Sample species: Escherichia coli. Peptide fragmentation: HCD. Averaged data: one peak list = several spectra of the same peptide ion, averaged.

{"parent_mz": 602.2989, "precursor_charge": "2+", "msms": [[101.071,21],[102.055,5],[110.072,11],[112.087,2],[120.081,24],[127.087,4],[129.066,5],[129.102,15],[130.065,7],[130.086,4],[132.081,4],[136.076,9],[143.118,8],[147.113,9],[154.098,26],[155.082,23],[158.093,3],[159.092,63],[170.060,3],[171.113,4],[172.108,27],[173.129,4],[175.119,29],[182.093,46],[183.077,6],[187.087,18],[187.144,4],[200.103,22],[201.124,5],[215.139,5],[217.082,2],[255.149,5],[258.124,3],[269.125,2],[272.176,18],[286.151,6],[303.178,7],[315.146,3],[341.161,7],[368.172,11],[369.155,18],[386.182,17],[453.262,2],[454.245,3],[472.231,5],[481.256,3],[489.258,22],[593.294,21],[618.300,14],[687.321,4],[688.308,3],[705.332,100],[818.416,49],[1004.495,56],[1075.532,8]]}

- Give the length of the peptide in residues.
  Residue count: 9.

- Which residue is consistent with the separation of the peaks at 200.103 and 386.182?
  The residue mass of tryptophan (W) is 186.079, which matches the gap of 186.079.

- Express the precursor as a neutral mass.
  It comes to 1202.583 Da, via (m/z − 1.00728) × 2.

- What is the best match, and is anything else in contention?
  QAWISEWQR (0.99)

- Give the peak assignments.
  * 705.332 = y5
* 159.092 = Imm-W
* 1004.495 = y7
* 818.416 = y6
* 182.093 = b2-H2O
* 175.119 = y1
* 172.108 = a2
* 200.103 = b2
* 489.258 = y3
* 101.071 = a1
* 593.294 = parent-H2O++
* 369.155 = b3-NH3
* 386.182 = b3
* 618.300 = y4
* 368.172 = b3-H2O
* 1075.532 = y8
* 303.178 = y2
* 183.077 = b2-NH3
* 286.151 = y2-NH3
* 201.124 = internal IS
* 102.055 = Imm-E
* 472.231 = y3-NH3
* 173.129 = internal IS-CO
* 687.321 = y5-H2O
* 158.093 = y1-NH3
* 688.308 = y5-NH3
* 258.124 = internal AW
* 481.256 = b4-H2O
* 315.146 = internal WQ
* 112.087 = Imm-R-NH3
* 217.082 = internal SE

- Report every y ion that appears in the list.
  y1, y2, y3, y4, y5, y6, y7 and y8.